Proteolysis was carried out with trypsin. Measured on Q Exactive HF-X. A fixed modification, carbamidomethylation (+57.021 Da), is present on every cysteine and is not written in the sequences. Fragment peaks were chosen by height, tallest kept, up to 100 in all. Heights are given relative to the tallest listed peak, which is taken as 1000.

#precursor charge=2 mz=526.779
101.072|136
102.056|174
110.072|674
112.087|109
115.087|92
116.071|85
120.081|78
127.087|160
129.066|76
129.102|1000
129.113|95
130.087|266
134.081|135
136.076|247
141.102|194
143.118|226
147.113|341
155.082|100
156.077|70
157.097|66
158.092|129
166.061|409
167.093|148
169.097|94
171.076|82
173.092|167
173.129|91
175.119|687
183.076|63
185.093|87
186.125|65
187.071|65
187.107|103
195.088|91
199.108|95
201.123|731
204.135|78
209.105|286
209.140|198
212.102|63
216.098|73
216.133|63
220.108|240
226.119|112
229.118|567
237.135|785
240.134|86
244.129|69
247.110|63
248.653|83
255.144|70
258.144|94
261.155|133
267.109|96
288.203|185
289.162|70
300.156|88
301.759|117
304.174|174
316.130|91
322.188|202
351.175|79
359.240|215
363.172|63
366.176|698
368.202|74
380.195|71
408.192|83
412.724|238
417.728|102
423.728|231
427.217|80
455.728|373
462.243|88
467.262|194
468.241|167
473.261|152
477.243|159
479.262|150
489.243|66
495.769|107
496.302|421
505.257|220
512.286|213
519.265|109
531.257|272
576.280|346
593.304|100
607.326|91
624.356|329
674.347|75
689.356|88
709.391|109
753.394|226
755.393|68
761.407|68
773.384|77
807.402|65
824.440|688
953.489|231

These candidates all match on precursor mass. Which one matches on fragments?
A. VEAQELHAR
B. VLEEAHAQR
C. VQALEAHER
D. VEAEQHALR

Selected: D, VEAEQHALR.

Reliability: 0.99
What each peak is: 101.072: immonium Q, 102.056: immonium E, 110.072: immonium H, 112.087: immonium R-NH3, 129.113: immonium R, 158.092: y1-NH3, 175.119: y1, 201.123: a2, 229.118: b2, 248.653: y4²⁺, 288.203: y2, 300.156: b3, 304.174: y5-NH3²⁺, 322.188: int(HAL), 359.240: y3, 368.202: y6-H2O²⁺, 412.724: y7²⁺, 468.241: y8-H2O²⁺, 477.243: y8²⁺, 496.302: y4, 607.326: y5-NH3, 624.356: y5, 753.394: y6, 807.402: y7-NH3, 824.440: y7, 953.489: y8